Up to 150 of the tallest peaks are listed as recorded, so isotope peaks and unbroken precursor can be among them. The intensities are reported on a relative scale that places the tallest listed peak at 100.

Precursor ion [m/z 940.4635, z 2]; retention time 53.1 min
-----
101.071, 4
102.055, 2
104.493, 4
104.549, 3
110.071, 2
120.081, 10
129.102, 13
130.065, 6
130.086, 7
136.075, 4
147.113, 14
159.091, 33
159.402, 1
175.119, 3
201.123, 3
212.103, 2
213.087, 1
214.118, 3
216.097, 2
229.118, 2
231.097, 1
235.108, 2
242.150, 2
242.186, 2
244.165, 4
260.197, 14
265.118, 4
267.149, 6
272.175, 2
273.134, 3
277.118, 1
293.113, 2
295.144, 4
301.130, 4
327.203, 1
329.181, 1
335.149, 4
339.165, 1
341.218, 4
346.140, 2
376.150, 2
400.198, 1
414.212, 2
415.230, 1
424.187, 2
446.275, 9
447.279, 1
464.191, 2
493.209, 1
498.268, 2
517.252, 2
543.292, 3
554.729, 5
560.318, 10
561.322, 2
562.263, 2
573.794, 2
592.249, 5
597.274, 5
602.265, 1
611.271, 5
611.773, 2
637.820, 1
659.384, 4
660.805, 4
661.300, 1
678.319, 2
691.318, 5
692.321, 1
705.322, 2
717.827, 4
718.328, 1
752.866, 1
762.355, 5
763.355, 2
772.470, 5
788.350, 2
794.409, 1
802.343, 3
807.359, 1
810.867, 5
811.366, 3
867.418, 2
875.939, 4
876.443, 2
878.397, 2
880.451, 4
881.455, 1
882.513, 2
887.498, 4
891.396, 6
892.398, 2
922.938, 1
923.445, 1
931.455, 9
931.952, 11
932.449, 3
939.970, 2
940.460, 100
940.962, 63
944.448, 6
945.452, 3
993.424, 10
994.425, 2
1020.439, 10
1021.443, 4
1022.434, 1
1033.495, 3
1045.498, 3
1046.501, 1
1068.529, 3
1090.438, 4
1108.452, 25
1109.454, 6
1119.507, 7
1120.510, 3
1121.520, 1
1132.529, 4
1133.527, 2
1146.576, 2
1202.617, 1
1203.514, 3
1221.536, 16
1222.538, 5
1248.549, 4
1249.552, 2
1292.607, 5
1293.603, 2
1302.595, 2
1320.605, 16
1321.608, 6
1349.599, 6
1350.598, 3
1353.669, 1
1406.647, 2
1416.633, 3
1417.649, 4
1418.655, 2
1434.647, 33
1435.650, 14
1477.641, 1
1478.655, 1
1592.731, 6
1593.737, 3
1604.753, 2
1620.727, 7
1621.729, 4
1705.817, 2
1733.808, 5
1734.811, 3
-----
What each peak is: 147.113 y(1), 260.197 y(2), 446.275 y(3), 560.318 y(4), 659.384 y(5), 772.470 y(6), 887.498 y(7), 794.409 y(14)^2+, 875.939 y(15)^2+, 293.113 b(2), 678.319 b(6), 807.359 b(7), 878.397 b(8), 993.424 b(9), 1108.452 b(10), 554.729 b(10)^2+, 1221.536 b(11), 611.271 b(11)^2+, 1320.605 b(12), 660.805 b(12)^2+, 1434.647 b(13), 717.827 b(13)^2+, 1620.727 b(14), 810.867 b(14)^2+, 1733.808 b(15), 129.102 y(1)-H2O, 130.086 y(1)-NH3, 242.186 y(2)-H2O, 543.292 y(4)-NH3, 376.150 b(3)-H2O, 1090.438 b(10)-H2O, 1203.514 b(11)-H2O, 602.265 b(11)-H2O^2+, 1302.595 b(12)-H2O, 1416.633 b(13)-H2O, 102.055 a(1), 265.118 a(2), 1292.607 a(12), 1406.647 a(13), 1592.731 a(14), 1705.817 a(15), 931.455 precursor-H2O^2+, 940.460 precursor^2+, 201.123 int. DI-CO, 214.118 int. VN, 229.118 int. DI, 273.134 int. NW-CO, 301.130 int. NW, 327.203 int. IVN, 400.198 int. VNW, 414.212 int. NWL, 136.075 Imm-Y, 159.091 Imm-W, 447.279 y(3) isotope, 561.322 y(4) isotope, 611.773 b(11)^2+ isotope, 718.328 b(13)^2+ isotope, 811.366 b(14)^2+ isotope, 876.443 y(15)^2+ isotope, 931.952 precursor-H2O^2+ isotope, 932.449 precursor-H2O^2+ 2nd isotope, 940.962 precursor^2+ isotope, 994.425 b(9) isotope, 1109.454 b(10) isotope, 1222.538 b(11) isotope, 1293.603 a(12) isotope, 1321.608 b(12) isotope, 1435.650 b(13) isotope, 1593.737 a(14) isotope, 1621.729 b(14) isotope, 1734.811 b(15) isotope
Match: EYTAGREADDIVNWLK (prob. 0.99)
Chemical formula: C83H126N22O28
Monoisotopic mass: 1878.9112 Da
Precursor error: +0.7 ppm
Share of listed intensity explained: 72%
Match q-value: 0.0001
Source protein: Protein disulfide-isomerase (P4HB, P07237)
Species: Homo sapiens
Precursor neutral mass: 1878.912 Da

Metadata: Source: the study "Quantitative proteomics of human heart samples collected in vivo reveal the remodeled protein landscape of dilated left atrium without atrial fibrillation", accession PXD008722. Biological source: Homo sapiens. Sample details: material: right atrium biopsy; clinical group: mitral valve regurgitation; fraction: 4. Digestion protease: trypsin. Spectra from Q Exactive, fragmentation method HCD.